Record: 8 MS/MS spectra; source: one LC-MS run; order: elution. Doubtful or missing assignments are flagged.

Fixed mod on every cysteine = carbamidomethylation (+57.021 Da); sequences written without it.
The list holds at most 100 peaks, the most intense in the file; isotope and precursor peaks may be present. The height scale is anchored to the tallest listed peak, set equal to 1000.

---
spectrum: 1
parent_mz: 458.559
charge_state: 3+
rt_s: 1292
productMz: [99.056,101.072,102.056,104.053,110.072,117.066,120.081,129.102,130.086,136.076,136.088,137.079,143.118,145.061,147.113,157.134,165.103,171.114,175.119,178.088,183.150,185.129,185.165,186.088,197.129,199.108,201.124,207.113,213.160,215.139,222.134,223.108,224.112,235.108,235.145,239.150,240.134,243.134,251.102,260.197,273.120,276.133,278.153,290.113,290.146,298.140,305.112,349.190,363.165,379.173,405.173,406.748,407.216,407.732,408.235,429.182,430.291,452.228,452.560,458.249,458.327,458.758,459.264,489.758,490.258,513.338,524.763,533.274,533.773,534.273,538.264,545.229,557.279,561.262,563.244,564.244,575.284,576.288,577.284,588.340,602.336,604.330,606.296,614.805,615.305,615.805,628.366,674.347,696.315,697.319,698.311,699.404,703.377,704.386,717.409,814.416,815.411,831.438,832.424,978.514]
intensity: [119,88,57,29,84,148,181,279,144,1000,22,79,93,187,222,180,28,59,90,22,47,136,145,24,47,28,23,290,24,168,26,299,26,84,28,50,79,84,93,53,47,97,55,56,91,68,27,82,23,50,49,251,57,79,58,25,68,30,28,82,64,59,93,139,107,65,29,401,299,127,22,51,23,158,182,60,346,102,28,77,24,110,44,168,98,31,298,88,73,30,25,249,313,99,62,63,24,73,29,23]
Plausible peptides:
  GSYSFQKPEAMK with an M+1 precursor 99%
Ions assigned: [(101.072, "imm(Q)"), (102.056, "imm(E)"), (104.053, "imm(M)"), (117.066, "a2"), (120.081, "imm(F)"), (129.102, "y1-H2O"), (130.086, "y1-NH3"), (136.076, "imm(Y)"), (137.079, "imm(Y) isotope"), (145.061, "b2"), (147.113, "y1"), (207.113, "int SF-CO"), (223.108, "int SY-CO"), (224.112, "int SY-CO isotope"), (235.108, "int SF"), (251.102, "int SY"), (276.133, "int FQ"), (278.153, "y2"), (290.113, "b3-H2O"), (298.140, "int PEA"), (349.190, "y3"), (363.165, "int SFQ"), (407.216, "y7-H2O++"), (429.182, "int PEAM"), (489.758, "y8++"), (490.258, "y8++ isotope"), (524.763, "y9-NH3++"), (533.274, "y9++"), (533.773, "y9++ isotope"), (534.273, "y9++ 2nd isotope"), (557.279, "y5-H2O"), (575.284, "y5"), (576.288, "y5 isotope"), (606.296, "y10-NH3++"), (614.805, "y10++"), (615.305, "y10++ isotope"), (615.805, "y10++ 2nd isotope"), (703.377, "y6"), (704.386, "y6 isotope"), (814.416, "y7-NH3"), (831.438, "y7"), (978.514, "y8")]

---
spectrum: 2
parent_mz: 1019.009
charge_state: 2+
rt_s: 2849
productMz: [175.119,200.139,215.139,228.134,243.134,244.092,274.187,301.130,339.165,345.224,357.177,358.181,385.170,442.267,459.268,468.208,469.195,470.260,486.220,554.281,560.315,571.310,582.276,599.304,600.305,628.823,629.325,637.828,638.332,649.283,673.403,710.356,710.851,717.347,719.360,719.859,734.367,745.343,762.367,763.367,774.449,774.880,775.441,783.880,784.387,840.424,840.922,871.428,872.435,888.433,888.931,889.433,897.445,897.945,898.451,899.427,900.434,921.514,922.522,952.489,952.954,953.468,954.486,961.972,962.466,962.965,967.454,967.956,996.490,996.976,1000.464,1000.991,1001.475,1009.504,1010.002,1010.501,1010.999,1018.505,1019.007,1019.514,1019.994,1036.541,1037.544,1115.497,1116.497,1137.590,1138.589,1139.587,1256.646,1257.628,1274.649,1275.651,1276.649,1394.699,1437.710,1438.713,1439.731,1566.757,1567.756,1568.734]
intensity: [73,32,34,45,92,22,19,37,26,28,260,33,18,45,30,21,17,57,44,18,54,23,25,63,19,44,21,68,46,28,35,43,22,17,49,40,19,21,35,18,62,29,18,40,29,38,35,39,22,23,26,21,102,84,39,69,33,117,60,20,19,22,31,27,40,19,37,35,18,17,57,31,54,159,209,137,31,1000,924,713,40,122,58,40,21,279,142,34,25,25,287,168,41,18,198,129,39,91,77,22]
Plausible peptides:
  IENLEYHTDFTLTNAVR with an M+1 precursor 99%
Ions assigned: [(175.119, "y1"), (200.139, "int NL-CO"), (215.139, "a2"), (228.134, "int NL"), (243.134, "b2"), (244.092, "int EN"), (274.187, "y2"), (301.130, "int YH"), (339.165, "b3-H2O"), (345.224, "y3"), (357.177, "b3"), (358.181, "b3 isotope"), (442.267, "a4"), (459.268, "y4"), (470.260, "b4"), (486.220, "int ENLE"), (560.315, "y5"), (571.310, "a5"), (582.276, "b5-NH3"), (599.304, "b5"), (600.305, "b5 isotope"), (628.823, "y11-H2O++"), (629.325, "y11-H2O++ isotope"), (637.828, "y11++"), (638.332, "y11++ isotope"), (673.403, "y6"), (710.356, "y12-H2O++"), (710.851, "y12-H2O++ isotope"), (719.360, "y12++"), (719.859, "y12++ isotope"), (734.367, "a6"), (745.343, "b6-NH3"), (762.367, "b6"), (763.367, "b6 isotope"), (774.449, "y7"), (774.880, "y13-H2O++"), (783.880, "y13++"), (784.387, "y13++ isotope"), (840.424, "y14++"), (840.922, "y14++ isotope"), (871.428, "a7"), (872.435, "a7 isotope"), (888.433, "y15-H2O++"), (888.931, "y15-H2O++ isotope"), (889.433, "y15-H2O++ 2nd isotope"), (897.445, "y15++"), (897.945, "y15++ isotope"), (898.451, "y15++ 2nd isotope"), (899.427, "b7"), (900.434, "b7 isotope"), (921.514, "y8"), (922.522, "y8 isotope"), (952.954, "y16-H2O++"), (961.972, "y16++"), (962.466, "y16++ isotope"), (962.965, "y16++ 2nd isotope"), (1000.464, "b8"), (1001.475, "b8 isotope"), (1009.504, "p-H2O++"), (1010.002, "p-H2O++ isotope"), (1010.501, "p-H2O++ 2nd isotope"), (1010.999, "p-H2O++ 3rd isotope"), (1018.505, "p++"), (1019.007, "p++ isotope"), (1019.514, "p++ 2nd isotope"), (1036.541, "y9"), (1037.544, "y9 isotope"), (1115.497, "b9"), (1116.497, "b9 isotope"), (1137.590, "y10"), (1138.589, "y10 isotope"), (1139.587, "y10 2nd isotope"), (1256.646, "y11-H2O"), (1257.628, "y11-NH3"), (1274.649, "y11"), (1275.651, "y11 isotope"), (1276.649, "y11 2nd isotope"), (1437.710, "y12"), (1438.713, "y12 isotope"), (1566.757, "y13"), (1567.756, "y13 isotope")]

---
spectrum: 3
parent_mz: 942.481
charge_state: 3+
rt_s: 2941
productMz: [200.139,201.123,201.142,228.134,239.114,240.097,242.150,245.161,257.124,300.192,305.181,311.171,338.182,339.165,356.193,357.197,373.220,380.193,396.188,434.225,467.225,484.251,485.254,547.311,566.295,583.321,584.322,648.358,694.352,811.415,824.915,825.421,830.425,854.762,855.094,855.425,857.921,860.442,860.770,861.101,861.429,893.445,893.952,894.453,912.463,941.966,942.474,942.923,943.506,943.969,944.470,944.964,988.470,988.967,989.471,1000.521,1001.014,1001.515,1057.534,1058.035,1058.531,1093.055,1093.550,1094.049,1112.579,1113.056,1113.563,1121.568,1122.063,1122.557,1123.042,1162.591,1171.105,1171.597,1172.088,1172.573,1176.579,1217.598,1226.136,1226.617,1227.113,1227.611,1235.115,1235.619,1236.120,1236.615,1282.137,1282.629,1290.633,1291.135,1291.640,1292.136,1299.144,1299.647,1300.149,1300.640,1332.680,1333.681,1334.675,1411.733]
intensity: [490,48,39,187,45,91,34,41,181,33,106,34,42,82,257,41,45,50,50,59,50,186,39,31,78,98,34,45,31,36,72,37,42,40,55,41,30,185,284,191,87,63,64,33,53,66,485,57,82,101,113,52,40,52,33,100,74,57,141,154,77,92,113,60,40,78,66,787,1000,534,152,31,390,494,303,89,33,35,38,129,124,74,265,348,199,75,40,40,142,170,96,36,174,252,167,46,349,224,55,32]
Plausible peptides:
  NIQQVGANLTATSDRETITYTLEGTK with an M+1 precursor 99%
Ions assigned: [(200.139, "a2"), (201.142, "a2 isotope"), (228.134, "b2"), (242.150, "int IQ"), (257.124, "int QQ"), (305.181, "y3"), (338.182, "b3-H2O"), (339.165, "b3-NH3"), (356.193, "b3"), (357.197, "b3 isotope"), (434.225, "y4"), (467.225, "b4-NH3"), (484.251, "b4"), (485.254, "b4 isotope"), (547.311, "y5"), (566.295, "b5-NH3"), (583.321, "b5"), (584.322, "b5 isotope"), (648.358, "y6"), (694.352, "b7-NH3"), (811.415, "y7"), (857.921, "y15++"), (893.445, "y16++"), (893.952, "y16++ isotope"), (894.453, "y16++ 2nd isotope"), (912.463, "y8"), (1000.521, "y18++"), (1001.014, "y18++ isotope"), (1001.515, "y18++ 2nd isotope"), (1057.534, "y19++"), (1058.035, "y19++ isotope"), (1058.531, "y19++ 2nd isotope"), (1093.055, "y20++"), (1093.550, "y20++ isotope"), (1094.049, "y20++ 2nd isotope"), (1112.579, "y21-H2O++"), (1113.056, "y21-NH3++"), (1113.563, "y21-NH3++ isotope"), (1121.568, "y21++"), (1122.063, "y21++ isotope"), (1122.557, "y21++ 2nd isotope"), (1171.105, "y22++"), (1171.597, "y22++ isotope"), (1172.088, "y22++ 2nd isotope"), (1226.136, "y23-H2O++"), (1226.617, "y23-NH3++"), (1227.113, "y23-NH3++ isotope"), (1227.611, "y23-NH3++ 2nd isotope"), (1235.115, "y23++"), (1235.619, "y23++ isotope"), (1236.120, "y23++ 2nd isotope"), (1236.615, "y23++ 3rd isotope"), (1290.633, "y24-NH3++"), (1291.135, "y24-NH3++ isotope"), (1291.640, "y24-NH3++ 2nd isotope"), (1292.136, "y24-NH3++ 3rd isotope"), (1299.144, "y24++"), (1299.647, "y24++ isotope"), (1300.149, "y24++ 2nd isotope"), (1300.640, "y24++ 3rd isotope"), (1411.733, "y12")]

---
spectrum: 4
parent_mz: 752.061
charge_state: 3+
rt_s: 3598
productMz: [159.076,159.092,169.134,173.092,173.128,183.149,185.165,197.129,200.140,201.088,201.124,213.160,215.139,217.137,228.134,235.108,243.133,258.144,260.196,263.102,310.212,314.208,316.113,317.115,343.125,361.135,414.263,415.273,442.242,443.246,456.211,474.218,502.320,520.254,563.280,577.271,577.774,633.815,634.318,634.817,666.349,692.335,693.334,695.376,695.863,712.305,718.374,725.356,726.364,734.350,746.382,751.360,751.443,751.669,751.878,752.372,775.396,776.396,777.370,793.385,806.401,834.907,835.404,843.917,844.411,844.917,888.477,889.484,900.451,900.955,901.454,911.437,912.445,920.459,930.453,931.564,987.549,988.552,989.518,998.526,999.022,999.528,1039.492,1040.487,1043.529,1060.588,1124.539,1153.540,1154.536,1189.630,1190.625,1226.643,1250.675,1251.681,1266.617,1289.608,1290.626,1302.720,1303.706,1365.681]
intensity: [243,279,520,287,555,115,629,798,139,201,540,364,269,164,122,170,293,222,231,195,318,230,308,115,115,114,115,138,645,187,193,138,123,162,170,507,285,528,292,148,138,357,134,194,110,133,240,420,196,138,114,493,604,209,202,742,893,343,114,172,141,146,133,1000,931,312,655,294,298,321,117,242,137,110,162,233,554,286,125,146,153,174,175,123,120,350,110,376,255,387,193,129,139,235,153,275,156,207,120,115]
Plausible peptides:
  RDGIPADWQNIVIGGGASDAIK with an M+1 precursor 99%
Ions assigned: [(159.092, "imm(W)"), (228.134, "int IGG"), (258.144, "y5-H2O++"), (260.196, "y2"), (314.208, "y3-NH3"), (442.242, "b4"), (443.246, "b4 isotope"), (520.254, "b9++"), (577.271, "b10++"), (577.774, "b10++ isotope"), (633.815, "b11++"), (634.318, "b11++ isotope"), (634.817, "b11++ 2nd isotope"), (712.305, "int PADWQN"), (718.374, "y8"), (725.356, "b7"), (726.364, "b7 isotope"), (775.396, "y9"), (776.396, "y9 isotope"), (888.477, "y10"), (889.484, "y10 isotope"), (911.437, "b8"), (912.445, "b8 isotope"), (987.549, "y11"), (988.552, "y11 isotope"), (1039.492, "b9"), (1040.487, "b9 isotope"), (1153.540, "b10"), (1154.536, "b10 isotope"), (1266.617, "b11"), (1365.681, "b12")]

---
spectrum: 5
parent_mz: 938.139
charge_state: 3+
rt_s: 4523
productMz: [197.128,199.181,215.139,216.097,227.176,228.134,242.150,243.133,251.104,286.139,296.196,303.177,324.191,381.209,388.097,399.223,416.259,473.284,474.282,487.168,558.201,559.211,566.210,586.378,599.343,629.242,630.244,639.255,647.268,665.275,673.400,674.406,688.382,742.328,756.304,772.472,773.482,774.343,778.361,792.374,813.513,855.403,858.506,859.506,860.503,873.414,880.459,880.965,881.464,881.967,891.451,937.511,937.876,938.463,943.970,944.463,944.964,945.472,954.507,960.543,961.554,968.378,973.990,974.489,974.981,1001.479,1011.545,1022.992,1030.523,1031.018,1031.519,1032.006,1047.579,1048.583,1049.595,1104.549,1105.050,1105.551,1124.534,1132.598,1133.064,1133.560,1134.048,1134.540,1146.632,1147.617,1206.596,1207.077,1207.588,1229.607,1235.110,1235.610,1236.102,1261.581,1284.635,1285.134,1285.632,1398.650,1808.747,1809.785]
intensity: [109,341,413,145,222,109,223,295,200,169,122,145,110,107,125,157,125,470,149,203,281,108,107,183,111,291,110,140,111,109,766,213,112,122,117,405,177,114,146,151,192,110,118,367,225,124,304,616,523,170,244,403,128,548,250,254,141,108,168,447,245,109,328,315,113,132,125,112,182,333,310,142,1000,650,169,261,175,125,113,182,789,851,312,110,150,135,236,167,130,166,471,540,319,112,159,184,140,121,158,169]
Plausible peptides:
  IISYEDAVSQLNDDTVSTSVSLGLQR with an M+2 precursor 45%
  IISYEDAVSQ[+0.9840]LNDDTVSTSVSLGLQR with an M+1 precursor 35%
  IISYEDAVSQLN[+0.9840]DDTVSTSVSLGLQR with an M+1 precursor 20%
Ions assigned, assuming the first: [(199.181, "a2"), (227.176, "b2"), (286.139, "int DAV"), (296.196, "b3-H2O"), (303.177, "y2"), (416.259, "y3"), (473.284, "y4"), (586.378, "y5"), (673.400, "y6"), (674.406, "y6 isotope"), (772.472, "y7"), (773.482, "y7 isotope"), (792.374, "b7"), (859.506, "y8"), (860.503, "y8 isotope"), (891.451, "b8"), (960.543, "y9"), (961.554, "y9 isotope"), (1047.579, "y10"), (1048.583, "y10 isotope"), (1049.595, "y10 2nd isotope"), (1146.632, "y11")]

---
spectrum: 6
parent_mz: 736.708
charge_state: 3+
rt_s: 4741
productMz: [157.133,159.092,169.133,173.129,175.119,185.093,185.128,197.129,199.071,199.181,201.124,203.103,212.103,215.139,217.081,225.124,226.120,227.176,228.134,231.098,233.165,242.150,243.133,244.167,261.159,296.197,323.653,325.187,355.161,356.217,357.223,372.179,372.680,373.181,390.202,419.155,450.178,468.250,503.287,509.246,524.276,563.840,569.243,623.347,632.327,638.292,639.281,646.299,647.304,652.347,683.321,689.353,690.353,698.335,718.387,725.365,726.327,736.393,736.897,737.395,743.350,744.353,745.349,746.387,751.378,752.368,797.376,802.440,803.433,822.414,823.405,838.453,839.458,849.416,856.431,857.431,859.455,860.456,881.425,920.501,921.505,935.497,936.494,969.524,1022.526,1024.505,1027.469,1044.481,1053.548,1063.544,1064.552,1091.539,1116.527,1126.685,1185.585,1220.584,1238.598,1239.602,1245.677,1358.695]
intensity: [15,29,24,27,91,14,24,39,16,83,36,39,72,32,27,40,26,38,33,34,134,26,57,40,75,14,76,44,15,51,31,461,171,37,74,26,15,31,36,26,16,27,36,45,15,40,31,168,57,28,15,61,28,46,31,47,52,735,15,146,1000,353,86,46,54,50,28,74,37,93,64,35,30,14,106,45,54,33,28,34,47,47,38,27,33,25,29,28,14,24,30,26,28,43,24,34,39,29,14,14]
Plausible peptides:
  FIEIEGIGYSELLPPVCDR with an M+1 precursor 99%
Ions assigned: [(169.133, "int PV-CO"), (175.119, "y1"), (197.129, "int PV"), (199.181, "int LL-CO"), (215.139, "int IE-CO"), (217.081, "y3-NH3++"), (225.124, "int IE-H2O"), (227.176, "int LL"), (228.134, "int GIG"), (233.165, "a2"), (243.133, "int IE"), (261.159, "b2"), (323.653, "y5++"), (356.217, "int IEI"), (372.179, "y6++"), (372.680, "y6++ isotope"), (373.181, "y6++ 2nd isotope"), (390.202, "b3"), (450.178, "y3"), (503.287, "b4"), (569.243, "int PPVCD"), (632.327, "b5"), (646.299, "y5"), (647.304, "y5 isotope"), (689.353, "b6"), (690.353, "b6 isotope"), (726.327, "y6-NH3"), (743.350, "y6"), (744.353, "y6 isotope"), (751.378, "y13-NH3++"), (802.440, "b7"), (856.431, "y7"), (857.431, "y7 isotope"), (859.455, "b8"), (860.456, "b8 isotope"), (969.524, "y8"), (1022.526, "b9"), (1091.539, "b10-H2O"), (1185.585, "y10"), (1220.584, "b11-H2O"), (1238.598, "b11"), (1239.602, "b11 isotope")]

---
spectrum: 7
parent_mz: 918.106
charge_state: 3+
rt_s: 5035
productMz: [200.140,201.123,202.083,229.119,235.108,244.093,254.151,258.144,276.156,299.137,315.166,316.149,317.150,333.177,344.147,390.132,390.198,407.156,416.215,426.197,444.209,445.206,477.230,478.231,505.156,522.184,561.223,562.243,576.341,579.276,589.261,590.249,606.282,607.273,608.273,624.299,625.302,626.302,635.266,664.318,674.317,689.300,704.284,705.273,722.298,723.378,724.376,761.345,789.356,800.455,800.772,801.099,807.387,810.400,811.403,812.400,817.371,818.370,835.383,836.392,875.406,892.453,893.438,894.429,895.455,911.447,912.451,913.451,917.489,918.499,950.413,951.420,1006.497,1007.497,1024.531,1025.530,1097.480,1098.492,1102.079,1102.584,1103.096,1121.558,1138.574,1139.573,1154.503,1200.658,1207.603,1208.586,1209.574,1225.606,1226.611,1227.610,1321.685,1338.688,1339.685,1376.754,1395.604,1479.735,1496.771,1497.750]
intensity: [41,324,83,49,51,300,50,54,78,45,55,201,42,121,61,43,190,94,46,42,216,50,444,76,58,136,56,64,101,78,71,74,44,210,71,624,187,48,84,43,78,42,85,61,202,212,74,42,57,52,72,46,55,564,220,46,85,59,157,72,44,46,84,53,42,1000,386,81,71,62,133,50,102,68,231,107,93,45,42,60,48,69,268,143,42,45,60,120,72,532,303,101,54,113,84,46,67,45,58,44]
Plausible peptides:
  SLDQYDIDFGTGTLSNLTSVFSNEK with an M+1 precursor 99%
Ions assigned: [(201.123, "b2"), (202.083, "int SN"), (229.119, "int LD"), (235.108, "int FS"), (244.093, "int DQ"), (258.144, "y2-H2O"), (276.156, "y2"), (315.166, "int LSN"), (316.149, "b3"), (317.150, "b3 isotope"), (344.147, "int DID"), (390.198, "y3"), (407.156, "int DQY"), (416.215, "a4"), (426.197, "b4-H2O"), (444.209, "b4"), (477.230, "y4"), (478.231, "y4 isotope"), (522.184, "int DQYD"), (579.276, "a5"), (589.261, "b5-H2O"), (590.249, "b5-NH3"), (606.282, "y5-H2O"), (607.273, "b5"), (608.273, "b5 isotope"), (624.299, "y5"), (625.302, "y5 isotope"), (626.302, "y5 2nd isotope"), (704.284, "b6-H2O"), (705.273, "b6-NH3"), (722.298, "b6"), (807.387, "a7"), (810.400, "y7"), (811.403, "y7 isotope"), (812.400, "y7 2nd isotope"), (817.371, "b7-H2O"), (818.370, "b7-H2O isotope"), (835.383, "b7"), (836.392, "b7 isotope"), (892.453, "y17-H2O++"), (893.438, "y8-H2O"), (894.429, "y8-NH3"), (911.447, "y8"), (912.451, "y8 isotope"), (913.451, "y8 2nd isotope"), (950.413, "b8"), (951.420, "b8 isotope"), (1006.497, "y19-H2O++"), (1024.531, "y9"), (1025.530, "y9 isotope"), (1097.480, "b9"), (1098.492, "b9 isotope"), (1121.558, "y10-NH3"), (1138.574, "y10"), (1139.573, "y10 isotope"), (1154.503, "b10"), (1207.603, "y11-H2O"), (1208.586, "y11-NH3"), (1209.574, "y22-H2O++"), (1225.606, "y11"), (1226.611, "y11 isotope"), (1227.610, "y11 2nd isotope"), (1338.688, "y12"), (1339.685, "y12 isotope"), (1395.604, "b13-H2O"), (1479.735, "y14-NH3"), (1496.771, "y14")]

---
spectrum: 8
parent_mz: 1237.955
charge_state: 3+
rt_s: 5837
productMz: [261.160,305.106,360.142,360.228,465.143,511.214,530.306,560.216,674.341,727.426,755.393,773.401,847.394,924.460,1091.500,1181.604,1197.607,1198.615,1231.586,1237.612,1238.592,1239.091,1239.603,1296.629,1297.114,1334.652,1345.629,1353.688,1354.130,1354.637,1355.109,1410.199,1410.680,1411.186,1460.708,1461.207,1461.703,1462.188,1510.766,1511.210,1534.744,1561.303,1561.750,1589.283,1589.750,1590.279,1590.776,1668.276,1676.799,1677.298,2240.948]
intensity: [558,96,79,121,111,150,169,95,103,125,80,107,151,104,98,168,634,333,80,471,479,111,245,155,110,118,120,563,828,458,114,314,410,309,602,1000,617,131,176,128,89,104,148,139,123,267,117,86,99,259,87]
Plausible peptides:
  IFVSSGTVTINDDSSVQILAEEAHPVENLDVNAAR with an M+1 precursor 60%
  IFVSSGTVTIN[+0.9840]DDSSVQILAEEAHPVENLDVNAAR 25%
  anything else 15%
Ions assigned, assuming the first: [(261.160, "b2"), (360.228, "b3"), (530.306, "y5"), (674.341, "b7-H2O"), (924.460, "y17++"), (1181.604, "y22++"), (1197.607, "y11"), (1198.615, "y11 isotope"), (1296.629, "y24++"), (1410.199, "y26++"), (1460.708, "y27++"), (1461.207, "y27++ isotope"), (1461.703, "y27++ 2nd isotope"), (1534.744, "y14"), (1589.283, "y30++")]

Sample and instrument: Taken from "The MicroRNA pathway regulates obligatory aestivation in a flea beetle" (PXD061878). Organism(s): Psylliodes chrysocephalus. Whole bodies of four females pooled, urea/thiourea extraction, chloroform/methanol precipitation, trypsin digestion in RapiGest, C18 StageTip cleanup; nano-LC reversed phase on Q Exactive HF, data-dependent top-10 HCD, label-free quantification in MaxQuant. Sample details: material: whole body, adult females (pool of 4). Enzyme used for proteolysis: trypsin. For these spectra the fragmentation method was HCD.